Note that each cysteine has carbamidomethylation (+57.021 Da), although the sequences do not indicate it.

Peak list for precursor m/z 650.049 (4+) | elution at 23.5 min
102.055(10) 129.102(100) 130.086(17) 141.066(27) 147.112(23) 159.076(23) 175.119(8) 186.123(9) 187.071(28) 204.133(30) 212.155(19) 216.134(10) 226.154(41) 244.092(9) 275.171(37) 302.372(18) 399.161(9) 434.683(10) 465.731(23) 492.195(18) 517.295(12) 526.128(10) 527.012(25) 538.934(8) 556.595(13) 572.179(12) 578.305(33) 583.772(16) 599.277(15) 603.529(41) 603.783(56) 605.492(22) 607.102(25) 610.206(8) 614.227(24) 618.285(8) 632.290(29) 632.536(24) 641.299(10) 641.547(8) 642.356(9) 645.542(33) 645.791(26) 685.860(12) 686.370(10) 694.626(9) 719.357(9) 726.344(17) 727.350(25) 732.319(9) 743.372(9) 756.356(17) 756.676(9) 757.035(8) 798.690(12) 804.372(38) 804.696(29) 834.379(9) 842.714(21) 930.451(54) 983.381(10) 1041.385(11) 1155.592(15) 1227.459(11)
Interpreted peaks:
m/z 102.055: imm. E
m/z 129.102: y1-H2O
m/z 130.086: y1-NH3
m/z 147.112: y1
m/z 159.076: a2
m/z 186.123: y2-H2O
m/z 187.071: b2
m/z 204.133: y2
m/z 216.134: SK internal
m/z 226.154: KP internal
m/z 244.092: b3
m/z 275.171: y3
m/z 434.683: b8++
m/z 465.731: y9++
m/z 492.195: b9++
m/z 517.295: y5
m/z 538.934: y15+++
m/z 578.305: y11++
m/z 603.529: y22++++
m/z 603.783: y22++++ 13C
m/z 614.227: b11++
m/z 632.290: y23++++
m/z 632.536: y23++++ 13C
m/z 642.356: y12++
m/z 645.542: prec-H2O++++
m/z 645.791: prec-NH3++++
m/z 685.860: y13++
m/z 686.370: y13++ 13C
m/z 719.357: y7
m/z 743.372: y14++
m/z 756.356: y20+++
m/z 798.690: b22+++
m/z 804.372: y22+++
m/z 804.696: y22+++ 13C
m/z 834.379: b15++
m/z 842.714: y23+++
m/z 930.451: y9
m/z 983.381: b9
m/z 1155.592: y11
m/z 1227.459: b11
What it could be:
1. ADGSHREDDEDSKPKPNSDLEAGK | secure, 99%
PTMs: none
Calculated monoisotopic mass: 2596.1637 Da

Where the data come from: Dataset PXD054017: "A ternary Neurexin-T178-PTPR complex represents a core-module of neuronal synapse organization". Organisms in this study: Mus musculus and Rattus norvegicus. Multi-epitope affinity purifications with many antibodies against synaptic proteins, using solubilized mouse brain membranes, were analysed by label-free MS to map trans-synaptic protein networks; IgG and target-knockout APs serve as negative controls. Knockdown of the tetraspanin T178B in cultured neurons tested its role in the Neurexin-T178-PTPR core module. Protease: trypsin. Tandem mass spectra were obtained by HCD.